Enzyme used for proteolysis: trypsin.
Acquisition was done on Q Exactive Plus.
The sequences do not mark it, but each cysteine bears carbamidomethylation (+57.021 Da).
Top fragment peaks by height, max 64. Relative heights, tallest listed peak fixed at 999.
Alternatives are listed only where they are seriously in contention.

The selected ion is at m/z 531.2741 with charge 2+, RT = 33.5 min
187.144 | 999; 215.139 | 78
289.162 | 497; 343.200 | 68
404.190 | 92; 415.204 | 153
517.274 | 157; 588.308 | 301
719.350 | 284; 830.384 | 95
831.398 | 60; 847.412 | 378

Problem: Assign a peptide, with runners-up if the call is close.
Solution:
1) TIQMAIDNR (99%)

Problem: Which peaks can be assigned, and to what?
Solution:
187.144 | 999 a2; 215.139 | 78 b2
289.162 | 497 y2; 343.200 | 68 b3
404.190 | 92 y3; 415.204 | 153 y7-H2O++
517.274 | 157 y4; 588.308 | 301 y5
719.350 | 284 y6; 830.384 | 95 y7-NH3
831.398 | 60 unassigned; 847.412 | 378 y7